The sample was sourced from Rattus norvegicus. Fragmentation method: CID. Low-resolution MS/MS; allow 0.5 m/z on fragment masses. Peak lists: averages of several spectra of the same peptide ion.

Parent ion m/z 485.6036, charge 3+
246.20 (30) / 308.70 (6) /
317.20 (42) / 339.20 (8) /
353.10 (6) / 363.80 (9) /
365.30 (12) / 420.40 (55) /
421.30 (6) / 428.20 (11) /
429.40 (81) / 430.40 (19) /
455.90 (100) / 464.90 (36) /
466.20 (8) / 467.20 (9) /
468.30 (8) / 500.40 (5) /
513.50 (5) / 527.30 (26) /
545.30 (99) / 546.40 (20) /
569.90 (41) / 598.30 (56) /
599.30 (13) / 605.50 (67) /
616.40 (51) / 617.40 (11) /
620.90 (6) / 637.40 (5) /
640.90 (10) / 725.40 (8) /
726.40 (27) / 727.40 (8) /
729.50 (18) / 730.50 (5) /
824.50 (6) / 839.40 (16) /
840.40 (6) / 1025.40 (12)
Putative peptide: VDQLAAQLADLAAR - 99%
Modified residues: none | Formula: C62H107N19O21 | Calculated monoisotopic mass: 1453.7889 Da | Intensity explained: 90% | Bonds covered: 11 of 13 | Residues whose order the peaks leave open: V1-D2, Q3-L4
Peak annotations: 246.20 (y2); 308.70 (y6(2+)); 317.20 (y3); 363.80 (b7(2+)); 365.30 (y7(2+)); 420.40 (b8(2+)); 428.20 (a4); 429.40 (y8(2+)); 455.90 (b9(2+)); 464.90 (y9(2+)); 500.40 (y10(2+)); 513.50 (b10(2+)); 527.30 (b5); 545.30 (y5); 546.40 (y5 13C); 569.90 (b11(2+)); 598.30 (b6); 605.50 (b12(2+)); 616.40 (y6); 617.40 (y6 13C); 620.90 (y12(2+)); 640.90 (b13(2+)); 726.40 (b7); 727.40 (b7 13C); 729.50 (y7); 730.50 (y7 13C); 839.40 (b8); 840.40 (b8 13C); 1025.40 (b10)